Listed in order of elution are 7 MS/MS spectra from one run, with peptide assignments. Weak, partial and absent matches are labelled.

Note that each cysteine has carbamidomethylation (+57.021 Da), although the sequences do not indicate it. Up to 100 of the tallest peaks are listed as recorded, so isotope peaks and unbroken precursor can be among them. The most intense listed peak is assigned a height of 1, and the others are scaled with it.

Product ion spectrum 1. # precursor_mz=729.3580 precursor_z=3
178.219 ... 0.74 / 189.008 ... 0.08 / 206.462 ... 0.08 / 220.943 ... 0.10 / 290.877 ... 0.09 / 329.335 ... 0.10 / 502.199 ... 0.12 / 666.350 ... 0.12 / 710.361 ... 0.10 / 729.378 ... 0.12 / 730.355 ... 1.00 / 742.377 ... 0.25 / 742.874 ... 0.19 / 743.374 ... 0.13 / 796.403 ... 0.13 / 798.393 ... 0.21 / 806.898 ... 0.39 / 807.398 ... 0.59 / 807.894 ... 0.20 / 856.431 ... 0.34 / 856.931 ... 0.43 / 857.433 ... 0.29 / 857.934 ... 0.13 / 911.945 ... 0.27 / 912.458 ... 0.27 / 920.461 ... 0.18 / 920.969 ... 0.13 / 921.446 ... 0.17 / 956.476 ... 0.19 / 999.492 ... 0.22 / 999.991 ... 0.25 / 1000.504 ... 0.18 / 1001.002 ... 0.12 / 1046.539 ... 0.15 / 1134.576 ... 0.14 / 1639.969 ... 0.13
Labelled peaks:
* 796.403 = y5
* 1046.539 = y7
* 742.377 = y12(2+)
* 806.898 = y13(2+)
* 856.431 = y14(2+)
* 920.461 = y15(2+)
* 999.492 = y17(2+)
* 798.393 = y13-NH3(2+)
* 911.945 = y15-NH3(2+)
* 742.874 = y12(2+)+i
* 743.374 = y12(2+)+2i
* 807.398 = y13(2+)+i
* 807.894 = y13(2+)+2i
* 856.931 = y14(2+)+i
* 857.433 = y14(2+)+2i
* 857.934 = y14(2+)+3i
* 920.969 = y15(2+)+i
* 999.991 = y17(2+)+i
Leading candidate: TSSAQVEGGVHSLHSYEK[GG]R, probability 90%
Modified residues: a diglycine remnant of ubiquitin on K18; Formula: C91H144N30O33; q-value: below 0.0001; Observed mass: 2185.052 Da

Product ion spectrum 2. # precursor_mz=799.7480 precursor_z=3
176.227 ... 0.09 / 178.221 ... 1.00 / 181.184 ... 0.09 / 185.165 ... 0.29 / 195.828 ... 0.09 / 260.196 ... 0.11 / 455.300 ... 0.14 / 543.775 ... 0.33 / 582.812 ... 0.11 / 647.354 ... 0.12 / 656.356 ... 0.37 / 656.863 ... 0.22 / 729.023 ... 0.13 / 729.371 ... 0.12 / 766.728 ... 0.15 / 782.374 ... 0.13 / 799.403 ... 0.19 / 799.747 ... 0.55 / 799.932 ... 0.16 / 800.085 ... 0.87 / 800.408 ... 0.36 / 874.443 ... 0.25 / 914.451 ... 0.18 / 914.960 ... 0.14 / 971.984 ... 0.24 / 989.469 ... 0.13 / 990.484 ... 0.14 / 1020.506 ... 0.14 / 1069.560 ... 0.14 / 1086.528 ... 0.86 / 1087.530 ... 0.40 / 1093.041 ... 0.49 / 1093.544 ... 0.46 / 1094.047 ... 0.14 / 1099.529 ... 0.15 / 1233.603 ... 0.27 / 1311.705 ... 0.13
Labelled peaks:
* 260.196 = y2
* 874.443 = y8
* 989.469 = y9
* 1086.528 = y10
* 543.775 = y10(2+)
* 1233.603 = y11
* 914.451 = y16(2+)
* 971.984 = y17(2+)
* 1093.041 = y18(2+)
* 766.728 = y19(3+)
* 455.300 = b3
* 582.812 = b9(2+)
* 1311.705 = b10
* 656.356 = b10(2+)
* 729.371 = y6-NH3
* 647.354 = b10-H2O(2+)
* 185.165 = a2
* 799.747 = precursor(3+)
* 656.863 = b10(2+)+i
* 800.085 = precursor(3+)+i
* 914.960 = y16(2+)+i
* 1087.530 = y10+i
* 1093.544 = y18(2+)+i
* 1094.047 = y18(2+)+2i
Leading candidate: VLK[GG]DSLHEKFPDAGEDELLK, probability 90%
Modified residues: a diglycine remnant of ubiquitin on K3; Formula: C106H169N27O36; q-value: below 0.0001; Observed mass: 2396.222 Da

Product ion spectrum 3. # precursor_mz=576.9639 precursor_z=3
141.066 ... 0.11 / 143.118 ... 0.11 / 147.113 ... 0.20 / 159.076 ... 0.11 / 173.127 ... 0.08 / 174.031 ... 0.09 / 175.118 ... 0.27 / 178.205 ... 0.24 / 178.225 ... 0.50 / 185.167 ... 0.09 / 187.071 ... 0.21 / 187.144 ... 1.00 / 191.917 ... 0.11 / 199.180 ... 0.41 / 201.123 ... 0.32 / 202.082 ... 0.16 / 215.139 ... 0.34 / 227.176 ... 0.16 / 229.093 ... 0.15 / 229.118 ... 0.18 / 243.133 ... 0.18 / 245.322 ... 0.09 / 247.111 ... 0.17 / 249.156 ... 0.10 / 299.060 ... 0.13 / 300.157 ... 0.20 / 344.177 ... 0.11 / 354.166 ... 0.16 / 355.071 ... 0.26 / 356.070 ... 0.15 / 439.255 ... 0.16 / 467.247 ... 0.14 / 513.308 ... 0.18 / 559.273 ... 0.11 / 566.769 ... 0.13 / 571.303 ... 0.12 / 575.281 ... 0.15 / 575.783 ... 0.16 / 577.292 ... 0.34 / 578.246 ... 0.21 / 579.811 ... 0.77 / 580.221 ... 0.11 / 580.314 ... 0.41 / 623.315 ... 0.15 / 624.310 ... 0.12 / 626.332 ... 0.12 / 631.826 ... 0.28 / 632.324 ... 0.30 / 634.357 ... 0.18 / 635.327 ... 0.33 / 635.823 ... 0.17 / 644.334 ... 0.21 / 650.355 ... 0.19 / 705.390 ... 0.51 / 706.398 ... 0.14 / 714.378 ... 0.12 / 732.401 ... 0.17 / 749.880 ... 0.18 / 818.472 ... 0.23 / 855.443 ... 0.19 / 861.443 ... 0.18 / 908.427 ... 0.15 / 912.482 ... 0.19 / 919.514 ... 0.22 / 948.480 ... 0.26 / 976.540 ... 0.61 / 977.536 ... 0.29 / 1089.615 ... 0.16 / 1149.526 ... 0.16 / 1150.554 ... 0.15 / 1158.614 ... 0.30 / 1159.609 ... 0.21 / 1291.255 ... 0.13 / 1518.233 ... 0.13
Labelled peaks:
* 175.118 = y1
* 732.401 = y5
* 861.443 = y6
* 948.480 = y7
* 575.281 = y9(2+)
* 631.826 = y10(2+)
* 354.166 = b3
* 467.247 = b4
* 714.378 = y5-H2O
* 566.769 = y9-NH3(2+)
* 623.315 = y10-NH3(2+)
* 439.255 = a4
* 575.783 = y9(2+)+i
* 632.324 = y10(2+)+i
Leading candidate: [Gln->pyro-Glu]-QELILSNSEDK[GG]SIR, probability 90%
Modified residues: cyclisation to pyroglutamate on the N-terminus and a diglycine remnant of ubiquitin on K11; Formula: C72H121N21O28; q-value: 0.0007; Observed mass: 1727.870 Da

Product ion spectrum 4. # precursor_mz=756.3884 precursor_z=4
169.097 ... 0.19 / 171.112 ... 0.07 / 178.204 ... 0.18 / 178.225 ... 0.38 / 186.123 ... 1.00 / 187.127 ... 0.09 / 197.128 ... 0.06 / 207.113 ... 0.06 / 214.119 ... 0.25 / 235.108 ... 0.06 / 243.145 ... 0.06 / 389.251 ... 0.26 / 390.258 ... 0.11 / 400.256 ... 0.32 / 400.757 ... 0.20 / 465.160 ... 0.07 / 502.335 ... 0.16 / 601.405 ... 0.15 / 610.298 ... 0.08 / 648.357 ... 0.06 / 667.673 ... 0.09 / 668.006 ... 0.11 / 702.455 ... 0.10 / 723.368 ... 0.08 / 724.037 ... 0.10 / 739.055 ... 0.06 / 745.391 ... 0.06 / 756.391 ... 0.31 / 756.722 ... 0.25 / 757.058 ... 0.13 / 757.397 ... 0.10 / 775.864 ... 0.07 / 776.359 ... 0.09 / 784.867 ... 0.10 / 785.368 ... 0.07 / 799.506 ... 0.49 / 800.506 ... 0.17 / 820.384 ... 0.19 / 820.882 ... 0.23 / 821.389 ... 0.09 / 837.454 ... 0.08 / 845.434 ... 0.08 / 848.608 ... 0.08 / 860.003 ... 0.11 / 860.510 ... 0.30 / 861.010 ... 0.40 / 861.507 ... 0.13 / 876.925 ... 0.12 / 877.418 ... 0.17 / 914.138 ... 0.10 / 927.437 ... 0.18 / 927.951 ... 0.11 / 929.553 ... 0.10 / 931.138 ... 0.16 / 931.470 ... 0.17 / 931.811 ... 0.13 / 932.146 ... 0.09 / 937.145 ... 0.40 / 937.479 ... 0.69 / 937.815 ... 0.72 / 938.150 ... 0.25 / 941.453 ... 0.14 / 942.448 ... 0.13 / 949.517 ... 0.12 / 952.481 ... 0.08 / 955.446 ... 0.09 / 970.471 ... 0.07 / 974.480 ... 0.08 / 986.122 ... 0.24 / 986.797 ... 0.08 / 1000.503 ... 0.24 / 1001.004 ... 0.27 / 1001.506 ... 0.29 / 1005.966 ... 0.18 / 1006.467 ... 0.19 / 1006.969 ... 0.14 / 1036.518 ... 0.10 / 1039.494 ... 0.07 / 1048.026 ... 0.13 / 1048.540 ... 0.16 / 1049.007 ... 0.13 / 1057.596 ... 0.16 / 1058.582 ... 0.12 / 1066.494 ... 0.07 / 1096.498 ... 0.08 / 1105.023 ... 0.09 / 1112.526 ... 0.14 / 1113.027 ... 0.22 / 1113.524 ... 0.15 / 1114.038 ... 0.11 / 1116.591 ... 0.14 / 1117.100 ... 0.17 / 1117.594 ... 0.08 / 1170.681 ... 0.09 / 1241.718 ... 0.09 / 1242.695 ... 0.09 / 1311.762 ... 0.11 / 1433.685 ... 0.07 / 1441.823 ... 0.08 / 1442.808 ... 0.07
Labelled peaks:
* 389.251 = y2
* 502.335 = y3
* 601.405 = y4
* 702.455 = y5
* 799.506 = y6
* 400.256 = y6(2+)
* 1057.596 = y8
* 1170.681 = y9
* 1241.718 = y10
* 1441.823 = y12
* 1116.591 = y19(2+)
* 937.145 = y24(3+)
* 214.119 = b2
* 1112.526 = b20(2+)
* 974.480 = b18-H2O(2+)
* 1039.494 = b19-NH3(2+)
* 186.123 = a2
* 756.391 = precursor(4+)
* 465.160 = ADDY internal
* 187.127 = a2+i
* 390.258 = y2+i
* 400.757 = y6(2+)+i
* 800.506 = y6+i
* 937.479 = y24(3+)+i
* 937.815 = y24(3+)+2i
* 938.150 = y24(3+)+3i
* 1113.027 = b20(2+)+i
* 1113.524 = b20(2+)+2i
* 1117.100 = y19(2+)+i
* 1117.594 = y19(2+)+2i
Leading candidate: NVADDYIHTAACLHSLALEEPTVIK[GG]K, probability 75%; or NVADDYIHTAACLHSLALEEPTVIKK[GG], probability 10%
Too few site-determining ions to place the modification firmly.
Observed mass: 3021.524 Da

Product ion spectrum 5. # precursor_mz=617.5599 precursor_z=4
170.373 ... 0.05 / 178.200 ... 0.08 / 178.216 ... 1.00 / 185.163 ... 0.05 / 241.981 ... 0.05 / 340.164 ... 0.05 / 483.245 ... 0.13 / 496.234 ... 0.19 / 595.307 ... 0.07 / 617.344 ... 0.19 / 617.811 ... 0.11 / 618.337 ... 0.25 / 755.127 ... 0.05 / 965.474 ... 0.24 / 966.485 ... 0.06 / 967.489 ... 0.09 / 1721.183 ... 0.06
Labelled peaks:
* 595.307 = y5
* 965.474 = y8
* 483.245 = y8(2+)
* 496.234 = b4
* 966.485 = y8+i
Leading candidate: HVMQPYYK[GG]DILPCLDGYLK, probability 60%
Observed mass: 2466.210 Da

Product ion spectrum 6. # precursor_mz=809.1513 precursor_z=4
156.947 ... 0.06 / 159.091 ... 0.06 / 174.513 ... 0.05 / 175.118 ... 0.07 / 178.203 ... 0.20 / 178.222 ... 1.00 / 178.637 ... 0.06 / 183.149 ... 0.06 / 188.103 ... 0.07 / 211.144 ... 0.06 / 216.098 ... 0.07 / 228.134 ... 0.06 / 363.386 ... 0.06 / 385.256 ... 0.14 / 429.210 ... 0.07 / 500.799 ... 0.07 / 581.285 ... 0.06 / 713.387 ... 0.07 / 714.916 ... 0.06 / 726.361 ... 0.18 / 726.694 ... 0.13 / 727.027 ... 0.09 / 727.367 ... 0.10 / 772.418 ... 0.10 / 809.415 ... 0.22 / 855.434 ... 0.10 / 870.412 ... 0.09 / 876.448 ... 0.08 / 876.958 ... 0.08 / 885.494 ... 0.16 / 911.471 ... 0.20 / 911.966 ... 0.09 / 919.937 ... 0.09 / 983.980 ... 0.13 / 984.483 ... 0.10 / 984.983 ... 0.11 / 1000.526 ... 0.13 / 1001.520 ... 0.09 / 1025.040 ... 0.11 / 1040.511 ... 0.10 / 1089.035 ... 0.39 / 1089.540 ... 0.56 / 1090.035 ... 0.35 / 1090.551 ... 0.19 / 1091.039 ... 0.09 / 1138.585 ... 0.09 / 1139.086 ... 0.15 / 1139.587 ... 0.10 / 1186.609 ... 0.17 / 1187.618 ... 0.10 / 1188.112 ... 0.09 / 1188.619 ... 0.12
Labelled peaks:
* 175.118 = y1
* 983.980 = y15(2+)
* 1040.511 = y16(2+)
* 1089.035 = y17(2+)
* 726.361 = y17(3+)
* 1138.585 = y18(2+)
* 216.098 = b2
* 188.103 = a2
* 726.694 = y17(3+)+i
* 727.027 = y17(3+)+2i
* 727.367 = y17(3+)+3i
* 984.483 = y15(2+)+i
* 984.983 = y15(2+)+2i
* 1089.540 = y17(2+)+i
* 1090.035 = y17(2+)+2i
* 1139.086 = y18(2+)+i
* 1139.587 = y18(2+)+2i
Leading candidate: NTDSDVNLVVPLEVIK[GG]GDHEFTDYMIR, probability 60%
Observed mass: 3232.576 Da

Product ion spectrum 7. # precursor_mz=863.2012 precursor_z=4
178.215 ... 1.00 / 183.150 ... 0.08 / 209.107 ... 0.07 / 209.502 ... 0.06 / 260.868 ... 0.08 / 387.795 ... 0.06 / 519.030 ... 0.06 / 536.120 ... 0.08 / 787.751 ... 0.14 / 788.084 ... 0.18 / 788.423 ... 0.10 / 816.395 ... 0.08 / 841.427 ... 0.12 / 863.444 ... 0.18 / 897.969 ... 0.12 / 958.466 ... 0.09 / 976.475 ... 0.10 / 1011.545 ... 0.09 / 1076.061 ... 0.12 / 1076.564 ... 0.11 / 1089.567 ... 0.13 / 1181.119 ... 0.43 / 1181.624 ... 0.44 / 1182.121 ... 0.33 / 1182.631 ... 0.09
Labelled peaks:
* 841.427 = y13(2+)
* 897.969 = y14(2+)
* 1011.545 = y16(2+)
* 1076.061 = y17(2+)
* 1181.119 = y19(2+)
* 787.751 = y19(3+)
* 976.475 = b9
* 1089.567 = b10
* 958.466 = b9-H2O
* 788.084 = y19(3+)+i
* 788.423 = y19(3+)+2i
* 1076.564 = y17(2+)+i
* 1181.624 = y19(2+)+i
* 1182.121 = y19(2+)+2i
* 1182.631 = y19(2+)+3i
Leading candidate: SKGDQPLYSIPIENILAVEKLEEESFK[GG]MK, probability 30%; or SKGDQPLYSIPIENILAVEK[GG]LEEESFKMK, probability 25%
Too few site-determining ions to place the modification firmly.
Observed mass: 3448.776 Da

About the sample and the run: The material is from Homo sapiens. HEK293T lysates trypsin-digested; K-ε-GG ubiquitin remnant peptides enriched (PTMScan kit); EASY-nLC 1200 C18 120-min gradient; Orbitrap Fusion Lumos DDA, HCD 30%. Conditions of this sample: strain: HEK293T; material: cells; genotype: mysterin wild type overexpression; extract: K-ε-GG ubiquitin remnant peptide enrichment. The protease here was trypsin. Instrument = Orbitrap Fusion Lumos; fragmentation = HCD.